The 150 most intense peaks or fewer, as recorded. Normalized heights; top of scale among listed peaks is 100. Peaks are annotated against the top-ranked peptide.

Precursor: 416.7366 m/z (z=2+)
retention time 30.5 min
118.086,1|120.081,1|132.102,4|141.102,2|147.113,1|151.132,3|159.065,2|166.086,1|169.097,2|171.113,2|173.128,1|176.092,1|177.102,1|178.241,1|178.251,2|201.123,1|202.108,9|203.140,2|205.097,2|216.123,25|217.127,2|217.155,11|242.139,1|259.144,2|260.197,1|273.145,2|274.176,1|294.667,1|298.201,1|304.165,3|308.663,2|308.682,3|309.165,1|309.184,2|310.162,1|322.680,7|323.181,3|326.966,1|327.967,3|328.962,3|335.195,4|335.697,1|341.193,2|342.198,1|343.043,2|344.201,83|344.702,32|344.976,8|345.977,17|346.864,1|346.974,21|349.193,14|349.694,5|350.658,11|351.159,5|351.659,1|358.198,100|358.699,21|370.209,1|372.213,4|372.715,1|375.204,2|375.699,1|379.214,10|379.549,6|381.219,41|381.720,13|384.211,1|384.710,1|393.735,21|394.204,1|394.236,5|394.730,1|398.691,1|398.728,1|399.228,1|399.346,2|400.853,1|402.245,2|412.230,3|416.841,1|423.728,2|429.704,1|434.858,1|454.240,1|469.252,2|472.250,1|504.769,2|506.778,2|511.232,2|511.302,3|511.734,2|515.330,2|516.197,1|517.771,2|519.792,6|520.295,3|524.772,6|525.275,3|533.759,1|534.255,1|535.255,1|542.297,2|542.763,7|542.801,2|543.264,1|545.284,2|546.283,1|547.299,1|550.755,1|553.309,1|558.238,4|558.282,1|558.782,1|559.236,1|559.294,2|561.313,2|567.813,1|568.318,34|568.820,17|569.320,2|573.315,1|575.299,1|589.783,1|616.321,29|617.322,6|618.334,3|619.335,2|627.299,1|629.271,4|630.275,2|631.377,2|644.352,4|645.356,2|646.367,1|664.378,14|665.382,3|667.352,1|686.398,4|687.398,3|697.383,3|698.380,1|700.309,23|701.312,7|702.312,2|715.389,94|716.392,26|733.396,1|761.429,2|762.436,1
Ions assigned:
ion	m/z
b7^2	358.198
b7	715.389
y7^2	381.219
b6	616.321
b7 13C	716.392
b7^2 13C	358.699
y6	664.378
b7-H2O^2	349.193
y7^2 13C	381.720
y2	217.155
b6 13C	617.322
b7-H2O^2 13C	349.694
int PSRGFV	644.352
y7-H2O^2	372.213
y6 13C	665.382
b7-H2O	697.383
b4	412.230
int GFV	304.165
a7	687.398
int PSR-H2O	323.181
int PSRGF	545.284
int PSRGFV 13C	645.356
b5	469.252
b2	169.097
b6^2	308.663
int GF	205.097
y7	761.429
int PSR	341.193
a2	141.102
y1	118.086
int PSRGF 13C	546.283
y7-H2O^2 13C	372.715
int GF-CO	177.102
b6^2 13C	309.165
y7 13C	762.436
imm F	120.081
int PSR 13C	342.198
Proposed sequence: APSRGFVV - high, 98%
Mods: none | Precursor error: -2.0 ppm | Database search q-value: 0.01 | Source protein: Vigilin (HDLBP, Q00341) | Residues the ladder does not order: S3-R4

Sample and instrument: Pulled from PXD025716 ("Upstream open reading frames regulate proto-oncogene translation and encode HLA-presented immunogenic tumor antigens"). Biological source: Homo sapiens. Sample conditions: material: CD34-enriched hematopoietic progenitor cells from mobilized blood; clinical group: benign (no hematological malignancy); extract: HLA class I peptides (W6/32 immunoaffinity); method: nano-LC-MS/MS, Orbitrap Fusion Lumos, CID, positive. Prep note: protease digestion skipped. The fragments were produced by CID.